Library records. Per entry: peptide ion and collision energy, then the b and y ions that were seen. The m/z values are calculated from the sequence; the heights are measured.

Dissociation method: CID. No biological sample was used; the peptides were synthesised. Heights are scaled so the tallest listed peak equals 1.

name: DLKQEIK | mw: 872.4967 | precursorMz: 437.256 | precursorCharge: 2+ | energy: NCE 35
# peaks
727.398 (0.08) <b6+>, 645.393 (0.22) <y5+>, 614.314 (0.33) <b5+>, 517.298 (0.17) <y4+>, 389.239 (0.05) <y3+>,
379.742 (1.00) <y6++>, 357.213 (0.11) <b3+>, 323.200 (0.19) <y5++>, 307.661 (0.03) <b5++>, 260.197 (0.56) <y2+>,
243.140 (0.16) <b4++>, 229.118 (0.05) <b2+>, 147.113 (0.06) <y1+>

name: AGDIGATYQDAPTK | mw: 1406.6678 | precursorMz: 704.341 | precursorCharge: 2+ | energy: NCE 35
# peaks
1261.570 (0.05) <b13+>, 1164.589 (0.02) <y11+>, 1063.469 (0.32) <b11+>, 1051.505 (1.00) <y10+>, 994.484 (0.24) <y9+>,
992.432 (0.19) <b10+>, 923.447 (0.63) <y8+>, 877.405 (0.08) <b9+>, 822.399 (0.34) <y7+>, 749.346 (0.08) <b8+>,
668.823 (0.12) <y13++>, 659.336 (0.42) <y6+>, 640.312 (0.12) <y12++>, 586.283 (0.19) <b7+>, 582.798 (0.24) <y11++>,
531.277 (0.15) <y5+>, 526.256 (0.02) <y10++>, 485.235 (0.20) <b6+>, 462.227 (0.02) <y8++>, 416.250 (0.19) <y4+>,
414.198 (0.12) <b5+>, 357.177 (0.20) <b4+>, 345.213 (0.36) <y3+>, 244.093 (0.12) <b3+>

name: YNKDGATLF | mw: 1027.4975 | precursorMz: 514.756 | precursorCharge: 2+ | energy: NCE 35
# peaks
865.441 (0.15) <y8+>, 863.426 (1.00) <b8+>, 751.398 (0.89) <y7+>, 750.342 (0.41) <b7+>, 649.294 (0.31) <b6+>,
623.304 (0.11) <y6+>, 578.257 (0.04) <b5+>, 521.235 (0.05) <b4+>, 508.277 (0.03) <y5+>, 451.255 (0.06) <y4+>,
433.224 (0.02) <y8++>, 432.217 (0.83) <b8++>, 406.208 (0.18) <b3+>, 380.218 (0.15) <y3+>, 376.203 (0.01) <y7++>,
325.151 (0.03) <b6++>, 279.170 (0.28) <y2+>, 278.114 (0.35) <b2+>, 261.121 (0.11) <b4++>, 166.086 (0.47) <y1+>

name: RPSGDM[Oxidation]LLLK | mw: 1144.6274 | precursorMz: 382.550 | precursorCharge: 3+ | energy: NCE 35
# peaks
886.445 (0.03) <b8+>, 773.361 (0.02) <b7+>, 660.277 (0.05) <b6+>, 633.400 (0.12) <y5+>, 513.242 (0.11) <b5+>,
500.268 (0.73) <b9++>, 495.270 (0.03) <y9++>, 486.365 (0.32) <y4+>, 446.744 (0.69) <y8++>, 443.726 (0.82) <b8++>,
403.228 (0.05) <y7++>, 398.215 (0.04) <b4+>, 387.184 (0.08) <b7++>, 374.717 (0.29) <y6++>, 373.281 (1.00) <y3+>,
341.193 (0.05) <b3+>, 330.642 (0.46) <b6++>, 317.204 (0.21) <y5++>, 260.197 (0.29) <y2+>, 257.124 (0.05) <b5++>,
254.161 (0.38) <b2+>, 243.686 (0.07) <y4++>, 199.611 (0.03) <b4++>, 187.144 (0.04) <y3++>, 171.100 (0.02) <b3++>,
147.113 (0.22) <y1+>